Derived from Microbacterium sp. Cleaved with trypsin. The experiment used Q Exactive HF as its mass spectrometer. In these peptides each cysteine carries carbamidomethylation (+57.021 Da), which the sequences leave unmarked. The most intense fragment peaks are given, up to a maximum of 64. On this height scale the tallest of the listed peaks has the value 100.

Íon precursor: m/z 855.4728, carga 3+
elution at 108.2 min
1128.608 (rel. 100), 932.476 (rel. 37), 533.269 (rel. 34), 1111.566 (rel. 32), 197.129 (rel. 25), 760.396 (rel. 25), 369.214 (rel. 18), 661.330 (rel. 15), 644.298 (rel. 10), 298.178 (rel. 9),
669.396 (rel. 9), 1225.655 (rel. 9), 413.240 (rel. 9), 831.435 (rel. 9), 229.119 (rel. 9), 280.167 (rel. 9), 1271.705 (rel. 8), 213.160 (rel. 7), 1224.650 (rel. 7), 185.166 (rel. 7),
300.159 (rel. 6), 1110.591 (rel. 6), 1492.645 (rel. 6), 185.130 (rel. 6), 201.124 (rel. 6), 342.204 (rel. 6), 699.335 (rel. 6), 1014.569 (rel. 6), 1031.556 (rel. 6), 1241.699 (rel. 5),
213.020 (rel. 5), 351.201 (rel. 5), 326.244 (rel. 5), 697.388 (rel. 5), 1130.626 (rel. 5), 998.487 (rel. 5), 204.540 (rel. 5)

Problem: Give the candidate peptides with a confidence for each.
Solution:
* IDLALGQVDDALVIPVTAVQGGAGSGK (prob. 0.99)

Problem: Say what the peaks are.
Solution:
185.130 → internal LA
185.166 → internal LV-CO
197.129 → internal PV
201.124 → a2
213.160 → internal LV
229.119 → b2
280.167 → internal PVT-H2O
298.178 → internal PVT
300.159 → internal DLA
326.244 → internal LVI
342.204 → b3
369.214 → internal PVTA
413.240 → b4
533.269 → y7
644.298 → y8-NH3
661.330 → y8
760.396 → y9
831.435 → y10
932.476 → y11
1031.556 → y12
1110.591 → y13-H2O
1111.566 → b11
1128.608 → y13
1224.650 → b12
1225.655 → b12 M+1
1241.699 → y14

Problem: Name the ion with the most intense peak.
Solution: The signal at m/z 1128.608 corresponds to y13, namely the last 13 residues (PVTAVQGGAGSGK), charge 1+.

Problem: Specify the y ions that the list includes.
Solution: y7, y8, y9, y10, y11, y12, y13 and y14.